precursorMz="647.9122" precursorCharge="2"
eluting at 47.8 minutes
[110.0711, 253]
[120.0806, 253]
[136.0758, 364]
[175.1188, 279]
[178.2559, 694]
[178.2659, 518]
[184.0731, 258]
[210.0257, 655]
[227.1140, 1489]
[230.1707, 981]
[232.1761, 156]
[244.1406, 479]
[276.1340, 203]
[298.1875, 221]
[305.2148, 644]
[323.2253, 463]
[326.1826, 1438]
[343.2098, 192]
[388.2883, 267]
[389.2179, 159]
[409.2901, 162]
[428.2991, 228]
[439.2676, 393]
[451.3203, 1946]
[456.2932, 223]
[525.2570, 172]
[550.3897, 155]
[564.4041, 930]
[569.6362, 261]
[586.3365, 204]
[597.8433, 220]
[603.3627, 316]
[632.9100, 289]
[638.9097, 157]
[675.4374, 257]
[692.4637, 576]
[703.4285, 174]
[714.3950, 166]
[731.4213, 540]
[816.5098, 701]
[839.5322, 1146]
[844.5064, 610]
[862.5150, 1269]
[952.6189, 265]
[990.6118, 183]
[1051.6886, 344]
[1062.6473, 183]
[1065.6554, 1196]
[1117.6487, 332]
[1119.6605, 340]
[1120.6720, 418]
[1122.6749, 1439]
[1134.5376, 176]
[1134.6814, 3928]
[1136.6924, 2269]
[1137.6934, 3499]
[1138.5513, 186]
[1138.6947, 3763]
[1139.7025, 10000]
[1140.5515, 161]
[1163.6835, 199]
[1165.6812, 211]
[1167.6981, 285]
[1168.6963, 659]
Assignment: SRVIFQLK[+304.2071], near certain, 99%
Mods: a TMTpro tag on K8; Formula: C54[13C]7H104N14[15N]2O14; Theoretical neutral mass: 1293.8093 Da; Precursor mass error: +0.4 ppm; Bonds covered: 6 of 7; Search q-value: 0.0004; Stretches of unproven order: S1-R2
What each peak is:
[110.0711, 253] unknown
[120.0806, 253] imm(F)
[136.0758, 364] unknown
[175.1188, 279] unknown
[178.2559, 694] unknown
[178.2659, 518] unknown
[184.0731, 258] unknown
[210.0257, 655] unknown
[227.1140, 1489] b2-NH3+
[230.1707, 981] unknown
[232.1761, 156] unknown
[244.1406, 479] b2+
[276.1340, 203] unknown
[298.1875, 221] unknown
[305.2148, 644] whole tag
[323.2253, 463] unknown
[326.1826, 1438] b3-NH3+
[343.2098, 192] b3+
[388.2883, 267] unknown
[389.2179, 159] internal IFQ
[409.2901, 162] unknown
[428.2991, 228] a4+
[439.2676, 393] b4-NH3+
[451.3203, 1946] y1+
[456.2932, 223] b4+
[525.2570, 172] unknown
[550.3897, 155] unknown
[564.4041, 930] y2+
[569.6362, 261] unknown
[586.3365, 204] b5-NH3+
[597.8433, 220] unknown
[603.3627, 316] b5+
[632.9100, 289] unknown
[638.9097, 157] p-H2O++
[675.4374, 257] y3-NH3+
[692.4637, 576] y3+
[703.4285, 174] a6+
[714.3950, 166] b6-NH3+
[731.4213, 540] b6+
[816.5098, 701] a7+
[839.5322, 1146] y4+
[844.5064, 610] b7+
[862.5150, 1269] unknown
[952.6189, 265] y5+
[990.6118, 183] unknown
[1051.6886, 344] y6+
[1062.6473, 183] unknown
[1065.6554, 1196] unknown
[1117.6487, 332] unknown
[1119.6605, 340] unknown
[1120.6720, 418] unknown
[1122.6749, 1439] unknown
[1134.5376, 176] unknown
[1134.6814, 3928] unknown
[1136.6924, 2269] unknown
[1137.6934, 3499] unknown
[1138.5513, 186] unknown
[1138.6947, 3763] unknown
[1139.7025, 10000] unknown
[1140.5515, 161] unknown
[1163.6835, 199] unknown
[1165.6812, 211] unknown
[1167.6981, 285] unknown
[1168.6963, 659] unknown

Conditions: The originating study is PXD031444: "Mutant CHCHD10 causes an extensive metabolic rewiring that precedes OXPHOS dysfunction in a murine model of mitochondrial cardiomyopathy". Source species: Mus musculus. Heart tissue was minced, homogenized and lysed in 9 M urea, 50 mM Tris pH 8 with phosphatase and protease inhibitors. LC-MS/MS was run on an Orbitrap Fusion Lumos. Experimental condition: material: heart. Proteolysis was carried out with trypsin. Fragmentation was carried out by HCD, with Orbitrap Fusion Lumos as the instrument.